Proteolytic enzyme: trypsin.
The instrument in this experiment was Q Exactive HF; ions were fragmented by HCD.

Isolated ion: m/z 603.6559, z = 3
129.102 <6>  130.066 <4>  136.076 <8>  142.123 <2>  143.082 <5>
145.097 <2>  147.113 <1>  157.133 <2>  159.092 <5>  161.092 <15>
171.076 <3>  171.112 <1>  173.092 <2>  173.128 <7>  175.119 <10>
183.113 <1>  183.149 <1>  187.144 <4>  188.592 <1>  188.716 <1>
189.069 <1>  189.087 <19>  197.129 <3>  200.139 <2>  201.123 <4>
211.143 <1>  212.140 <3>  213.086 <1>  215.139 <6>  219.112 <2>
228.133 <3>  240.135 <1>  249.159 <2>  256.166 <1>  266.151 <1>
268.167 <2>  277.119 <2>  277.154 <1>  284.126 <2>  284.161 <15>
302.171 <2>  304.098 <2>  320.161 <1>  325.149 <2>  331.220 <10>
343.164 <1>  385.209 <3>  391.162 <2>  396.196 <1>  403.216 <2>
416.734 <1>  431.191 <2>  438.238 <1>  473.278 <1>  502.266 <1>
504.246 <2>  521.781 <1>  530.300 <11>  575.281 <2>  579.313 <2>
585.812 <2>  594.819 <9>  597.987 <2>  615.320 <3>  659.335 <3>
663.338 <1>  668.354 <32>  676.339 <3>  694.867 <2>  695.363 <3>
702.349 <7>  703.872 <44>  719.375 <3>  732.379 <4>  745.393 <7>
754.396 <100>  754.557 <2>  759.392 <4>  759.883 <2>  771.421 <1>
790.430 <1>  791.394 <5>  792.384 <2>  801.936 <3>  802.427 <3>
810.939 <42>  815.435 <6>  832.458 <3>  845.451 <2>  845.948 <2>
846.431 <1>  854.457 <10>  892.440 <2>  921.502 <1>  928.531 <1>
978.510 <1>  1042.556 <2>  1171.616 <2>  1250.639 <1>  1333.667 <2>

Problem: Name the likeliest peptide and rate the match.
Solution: TSITAFENLLSTAERR (99%)

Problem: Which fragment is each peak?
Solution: 754.40 (y13^2), 703.87 (y12^2), 810.94 (y14^2), 668.35 (y11^2), 189.09 (b2), 161.09 (a2), 284.16 (b3-H2O), 530.30 (y9^2), 854.46 (y15^2), 331.22 (y2), 175.12 (y1), 594.82 (y10^2), 173.13 (int SI-CO), 702.35 (y6-NH3), 745.39 (y13-H2O^2), 215.14 (int IT), 815.44 (y7-NH3), 201.12 (int SI), 187.14 (int IT-CO), 171.08 (b2-H2O), 197.13 (int IT-H2O), 228.13 (int NL), 615.32 (y5-NH3), 802.43 (y14-NH3^2), 695.36 (y12-NH3^2), 385.21 (b4-H2O), 832.46 (y7), 719.38 (y6), 801.94 (y14-H2O^2), 302.17 (b3), 391.16 (int FEN), 845.95 (y15-NH3^2), 145.10 (int TA-CO), 173.09 (int TA), 585.81 (y10-H2O^2), 200.14 (int NL-CO), 597.99 (precursor-NH3^3), 403.22 (b4), 1042.56 (y9-NH3), 219.11 (int AF), 845.45 (y15-H2O^2), 1171.62 (y10-NH3), 277.12 (int FE), 504.25 (int FENL), 694.87 (y12-H2O^2), 928.53 (y8-NH3), 320.16 (int TAF), 183.11 (int SI-H2O), 473.28 (y8^2), 521.78 (y9-NH3^2), 416.73 (y7^2), 266.15 (y4^2)

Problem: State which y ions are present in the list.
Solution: y1, y2, y4, y6, y7, y8, y9, y10, y11, y12, y13, y14 and y15.

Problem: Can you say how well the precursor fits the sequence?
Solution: The mass error is +1.7 ppm, as the calculated m/z is 603.6549.